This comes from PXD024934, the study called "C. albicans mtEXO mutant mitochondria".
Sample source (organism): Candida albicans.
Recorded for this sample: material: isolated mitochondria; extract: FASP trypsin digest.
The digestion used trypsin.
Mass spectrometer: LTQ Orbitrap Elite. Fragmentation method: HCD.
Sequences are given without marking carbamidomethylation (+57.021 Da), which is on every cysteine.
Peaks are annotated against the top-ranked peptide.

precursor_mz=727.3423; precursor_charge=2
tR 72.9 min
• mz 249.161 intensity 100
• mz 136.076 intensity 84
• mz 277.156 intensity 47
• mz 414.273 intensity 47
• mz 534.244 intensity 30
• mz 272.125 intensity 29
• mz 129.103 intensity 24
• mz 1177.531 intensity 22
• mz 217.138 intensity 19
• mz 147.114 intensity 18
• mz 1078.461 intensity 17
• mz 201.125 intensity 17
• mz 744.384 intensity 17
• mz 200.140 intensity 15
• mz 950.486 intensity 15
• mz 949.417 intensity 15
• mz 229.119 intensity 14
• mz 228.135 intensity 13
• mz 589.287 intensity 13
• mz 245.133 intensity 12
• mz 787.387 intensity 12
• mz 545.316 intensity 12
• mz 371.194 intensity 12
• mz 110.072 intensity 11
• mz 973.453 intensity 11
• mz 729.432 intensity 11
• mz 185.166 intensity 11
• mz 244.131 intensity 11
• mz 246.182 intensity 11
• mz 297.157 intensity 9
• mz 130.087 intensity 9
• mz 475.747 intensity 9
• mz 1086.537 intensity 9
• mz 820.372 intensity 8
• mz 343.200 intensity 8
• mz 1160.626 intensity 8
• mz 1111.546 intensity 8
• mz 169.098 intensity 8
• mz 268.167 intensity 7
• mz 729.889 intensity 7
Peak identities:
y1-H2O	129.103
y1-NH3	130.087
imm. Y	136.076
y1	147.114
internal PA	169.098
internal VE-CO	201.125
internal VE	229.119
y2	246.182
a2	249.161
internal PAV	268.167
b2	277.156
y4	414.273
y5	545.316
y7	820.372
y8	949.417
y9	1078.461
y10	1177.531
Suggested sequence: YIVEECDMPAVK [0.99]
Mods: only the fixed ones
Protein match: ATP-dependent RNA helicase DED1 (DED1, Q5A4E2)
Protein positions: 366-377
Precursor neutral mass: 1452.670 Da